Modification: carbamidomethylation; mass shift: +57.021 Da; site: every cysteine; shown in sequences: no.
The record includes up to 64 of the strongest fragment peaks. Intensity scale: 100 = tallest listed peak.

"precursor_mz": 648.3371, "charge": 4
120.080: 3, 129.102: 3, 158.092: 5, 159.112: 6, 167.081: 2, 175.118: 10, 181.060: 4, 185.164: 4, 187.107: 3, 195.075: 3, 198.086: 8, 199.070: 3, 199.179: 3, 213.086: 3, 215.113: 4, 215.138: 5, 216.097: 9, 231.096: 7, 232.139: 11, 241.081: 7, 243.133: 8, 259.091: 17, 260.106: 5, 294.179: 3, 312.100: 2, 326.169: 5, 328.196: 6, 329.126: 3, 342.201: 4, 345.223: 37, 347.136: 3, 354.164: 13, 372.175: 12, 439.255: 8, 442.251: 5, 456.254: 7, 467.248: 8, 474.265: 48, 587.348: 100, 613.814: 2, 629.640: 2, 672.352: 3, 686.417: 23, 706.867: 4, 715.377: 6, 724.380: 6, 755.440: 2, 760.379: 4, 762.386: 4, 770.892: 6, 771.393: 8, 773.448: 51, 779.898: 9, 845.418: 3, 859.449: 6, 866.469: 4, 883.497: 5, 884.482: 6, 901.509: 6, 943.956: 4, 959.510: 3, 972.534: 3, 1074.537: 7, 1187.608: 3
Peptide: EELIDKKTESAVSQMQSVIELGR (99%)
PTMs: none | Precursor error: -4.9 ppm | Share of listed intensity explained: 85% | Protein match: Isoleucine--tRNA ligase, cytoplasmic (IARS1, P41252) | Organism: Homo sapiens | Precursor neutral mass: 2589.319 Da | Residues the ladder does not order: I4-V12, S13-Q14
Ion assignments: y1 at 175.12, y2 at 232.14, y3 at 345.22, y4 at 474.27, y5 at 587.35, y5++ at 294.18, y6 at 686.42, y7 at 773.45, y8 at 901.51, b2 at 259.09, b3 at 372.18, b12++ at 672.35, b14++ at 779.90, b15++ at 845.42, y1-NH3 at 158.09, y2-NH3 at 215.11, y3-NH3 at 328.20, y4-H2O at 456.25, y7-H2O at 755.44, y8-H2O at 883.50, y8-NH3 at 884.48, y8-H2O++ at 442.25, b2-H2O at 241.08, b3-H2O at 354.16, b4-H2O at 467.25, b11-H2O++ at 613.81, b13-H2O++ at 706.87, b14-H2O++ at 770.89, b17-H2O++ at 943.96, a2 at 231.10, int(VS-CO) at 159.11, int(VS) at 187.11, int(SQ-H2O) at 198.09, int(EL-CO) at 215.14, int(SQ) at 216.10, int(EL) at 243.13, int(QM) at 260.11, int(SQM-H2O) at 329.13, int(LID) at 342.20, int(SQM) at 347.14, b14-H2O++ isotope at 771.39

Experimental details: Origin (species): Homo sapiens. The peptides come from proteins digested with trypsin. Peptide fragmentation: HCD.